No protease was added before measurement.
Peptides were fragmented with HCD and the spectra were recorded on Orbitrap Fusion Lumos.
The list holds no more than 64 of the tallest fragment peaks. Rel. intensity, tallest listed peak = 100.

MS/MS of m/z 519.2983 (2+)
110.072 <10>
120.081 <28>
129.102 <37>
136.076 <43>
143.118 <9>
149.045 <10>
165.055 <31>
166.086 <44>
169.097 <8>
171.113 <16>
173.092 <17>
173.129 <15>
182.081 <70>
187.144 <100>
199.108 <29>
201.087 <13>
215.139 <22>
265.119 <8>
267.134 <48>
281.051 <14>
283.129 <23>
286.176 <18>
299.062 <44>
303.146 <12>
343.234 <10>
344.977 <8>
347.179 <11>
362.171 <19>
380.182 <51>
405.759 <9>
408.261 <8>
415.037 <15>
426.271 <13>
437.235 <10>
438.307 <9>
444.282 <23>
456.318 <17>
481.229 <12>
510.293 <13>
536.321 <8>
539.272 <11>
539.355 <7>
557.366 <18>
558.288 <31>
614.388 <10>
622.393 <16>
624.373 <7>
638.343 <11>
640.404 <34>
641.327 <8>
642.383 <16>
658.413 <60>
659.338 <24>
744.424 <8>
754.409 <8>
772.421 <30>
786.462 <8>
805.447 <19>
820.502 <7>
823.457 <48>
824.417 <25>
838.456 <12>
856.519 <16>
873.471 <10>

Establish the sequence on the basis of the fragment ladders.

The precursor sits at m/z 519.2983 with charge 2+, so the neutral mass is 1036.582 Da.

Take water plus a proton (19.018) as the start and read the y series from the C-terminus:
y1 182.081: +163.063 = Y
y2 283.129: +101.048 = T
y3 380.182: +97.053 = P
y4 481.229: +101.047 = T
y? 823.457: +342.228 = a gap that this step does not resolve
Step from the final y ion to the whole peptide (MH+): 214.13 = perhaps L/I + T (order unknown)

b series from the N-terminal end, starting value H+ (1.007):
b2 215.139: +214.132 = perhaps L/I + T (order unknown)
b3 343.234: +128.095 = K
b4 456.318: +113.084 = L/I
b5 557.366: +101.048 = T
b6 658.413: +101.047 = T
b8 856.519: +198.106 = perhaps P + T (order unknown)
From: last b ion; to: whole peptide (MH+ - H2O); difference: 163.06 = Y

Reading, N- to C-terminus: <214.132>KLTTPTY (unresolved stretches are given as masses). Each L may be isoleucine.

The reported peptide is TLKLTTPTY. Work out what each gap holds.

214.132 = TL (calculated 214.132)
Whole peptide: calculated 1036.580 Da, measured 1036.582.

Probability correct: 99%
Matched peaks: 136.076: immonium Y, 171.113: internal TP-CO, 182.081: y1, 187.144: a2, 199.108: internal TP, 215.139: b2, 265.119: y2-H2O, 283.129: y2, 343.234: b3, 362.171: y3-H2O, 380.182: y3, 438.307: b4-H2O, 444.282: internal KLTT, 456.318: b4, 481.229: y4, 510.293: parent-H2O++, 539.355: b5-H2O, 557.366: b5, 640.404: b6-H2O, 658.413: b6, 805.447: y7-H2O, 823.457: y7, 856.519: b8